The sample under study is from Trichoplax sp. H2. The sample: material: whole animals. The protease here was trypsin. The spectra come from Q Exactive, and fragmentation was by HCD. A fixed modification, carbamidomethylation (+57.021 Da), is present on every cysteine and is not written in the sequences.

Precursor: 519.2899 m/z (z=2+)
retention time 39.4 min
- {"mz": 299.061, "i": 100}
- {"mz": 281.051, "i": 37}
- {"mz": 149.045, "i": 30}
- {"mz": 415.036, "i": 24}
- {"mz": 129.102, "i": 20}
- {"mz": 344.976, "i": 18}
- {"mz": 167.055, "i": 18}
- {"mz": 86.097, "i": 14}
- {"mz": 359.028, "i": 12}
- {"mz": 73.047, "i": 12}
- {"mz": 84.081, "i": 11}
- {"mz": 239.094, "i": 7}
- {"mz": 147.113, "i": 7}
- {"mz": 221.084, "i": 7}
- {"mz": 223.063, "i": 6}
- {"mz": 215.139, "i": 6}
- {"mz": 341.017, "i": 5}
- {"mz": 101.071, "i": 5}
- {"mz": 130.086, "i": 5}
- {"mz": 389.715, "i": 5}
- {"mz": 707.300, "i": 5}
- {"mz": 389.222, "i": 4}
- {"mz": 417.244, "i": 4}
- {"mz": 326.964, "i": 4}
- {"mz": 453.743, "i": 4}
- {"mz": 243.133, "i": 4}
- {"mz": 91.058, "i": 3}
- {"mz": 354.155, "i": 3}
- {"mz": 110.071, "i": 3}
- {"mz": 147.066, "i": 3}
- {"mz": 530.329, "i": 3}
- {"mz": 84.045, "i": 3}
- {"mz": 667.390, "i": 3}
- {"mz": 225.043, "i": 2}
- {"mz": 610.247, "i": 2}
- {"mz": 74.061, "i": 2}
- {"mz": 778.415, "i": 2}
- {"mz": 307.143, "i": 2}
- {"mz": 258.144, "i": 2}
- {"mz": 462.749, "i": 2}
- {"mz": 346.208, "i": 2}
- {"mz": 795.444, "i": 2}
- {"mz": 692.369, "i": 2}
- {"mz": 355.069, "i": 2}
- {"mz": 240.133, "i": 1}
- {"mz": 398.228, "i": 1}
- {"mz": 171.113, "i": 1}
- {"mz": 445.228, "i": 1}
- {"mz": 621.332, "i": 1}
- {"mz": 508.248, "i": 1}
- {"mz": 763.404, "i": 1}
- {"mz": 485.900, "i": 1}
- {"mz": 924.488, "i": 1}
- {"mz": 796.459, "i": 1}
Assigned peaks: 84.05 -> immonium E-H2O; 84.08 -> immonium K-NH3; 86.10 -> immonium L/I; 101.07 -> immonium Q; 110.07 -> immonium H; 129.10 -> y1-H2O; 130.09 -> y1-NH3; 147.11 -> y1; 215.14 -> a2; 243.13 -> b2; 258.14 -> y2-NH3; 346.21 -> y3; 389.72 -> y7-NH3²⁺; 398.23 -> y7²⁺; 417.24 -> y4; 453.74 -> y8-H2O²⁺; 462.75 -> y8²⁺; 508.25 -> b4; 530.33 -> y5; 621.33 -> b5; 667.39 -> y6; 692.37 -> b6; 763.40 -> b7; 778.42 -> y7-NH3; 795.44 -> y7; 924.49 -> y8
Putative peptide: IEQHLAAQK [0.99]
Elemental formula: C45H76N14O14
Bonds covered: 8 of 8
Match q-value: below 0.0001
Protein: Prefoldin subunit 5 (TRIADDRAFT_53868, B3RQD6)
Measured neutral mass: 1036.565 Da
Order not shown by the fragments: none